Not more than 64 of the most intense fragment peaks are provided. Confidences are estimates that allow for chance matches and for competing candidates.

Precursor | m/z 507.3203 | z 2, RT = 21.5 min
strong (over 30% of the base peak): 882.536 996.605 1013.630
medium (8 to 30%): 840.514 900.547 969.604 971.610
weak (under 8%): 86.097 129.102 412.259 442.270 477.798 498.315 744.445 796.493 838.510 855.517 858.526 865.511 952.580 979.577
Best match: IAARRTGRL
Estimated confidence: probable, 90%
Close rivals: nothing close
Mods: none; Error: +0.6 ppm; Share of listed intensity explained: 62%; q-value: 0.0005; From protein: Large ribosomal subunit protein uL2 (RPL8, P62917); Taxon: Homo sapiens; Precursor neutral mass: 1012.626 Da; Residues whose order the peaks leave open: A2-R4, R5-R8
What each peak is: precursor at 1013.630, b8 at 882.536, y8 at 900.547, b8-NH3 at 865.511, y8-NH3 2+ at 442.270, precursor-H2O 2+ at 498.315, immonium L/I at 86.097, b4 at 412.259

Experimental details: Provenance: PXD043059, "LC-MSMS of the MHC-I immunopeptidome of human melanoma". The sample was taken from Homo sapiens. Protease digestion: not performed. The instrument used was orbitrap.